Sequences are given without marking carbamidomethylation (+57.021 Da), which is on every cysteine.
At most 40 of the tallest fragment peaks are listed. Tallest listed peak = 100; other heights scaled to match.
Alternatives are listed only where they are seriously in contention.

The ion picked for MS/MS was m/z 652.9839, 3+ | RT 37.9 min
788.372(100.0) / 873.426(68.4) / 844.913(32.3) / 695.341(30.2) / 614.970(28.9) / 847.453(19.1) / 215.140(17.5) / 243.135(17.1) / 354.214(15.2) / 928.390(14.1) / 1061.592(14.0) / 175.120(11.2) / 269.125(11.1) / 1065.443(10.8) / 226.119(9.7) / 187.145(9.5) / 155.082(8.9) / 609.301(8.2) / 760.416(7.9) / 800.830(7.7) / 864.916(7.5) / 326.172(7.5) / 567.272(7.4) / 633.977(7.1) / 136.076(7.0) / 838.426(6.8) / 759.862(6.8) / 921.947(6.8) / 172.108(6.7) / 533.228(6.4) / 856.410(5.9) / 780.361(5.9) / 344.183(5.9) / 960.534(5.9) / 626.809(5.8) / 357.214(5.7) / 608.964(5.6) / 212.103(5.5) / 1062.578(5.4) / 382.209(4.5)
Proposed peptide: GGPGLGEHREESALNMFR (99%)
Elemental formula: C82H129N27O27S
Monoisotopic mass: 1955.9272 Da
Bonds covered: 11 of 17
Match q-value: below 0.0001
Protein match: Actin-related protein 2/3 complex subunit (FUG_LOCUS145435, A0A2H3FIP8)
Residues: 294-311
Residues the ladder does not order: R9-E11, S12-L14, N15-F17
Matched peaks:
155.08: internal GP
175.12: y1
212.10: b3
269.13: b4
354.21: a5
382.21: b5
567.27: y4
614.97: y16+++
626.81: y10++
633.98: y17+++
695.34: y11++
759.86: y12++
788.37: y13++
838.43: y7
844.91: y14++
864.92: y15-NH3++
873.43: y15++
921.95: y16++

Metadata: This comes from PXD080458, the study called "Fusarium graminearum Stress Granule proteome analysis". Sampled organism(s): Fusarium graminearum. Sample details: extract: stress granule-enriched fraction. The protein sample was treated with trypsin for digestion. Which instrument? Q Exactive.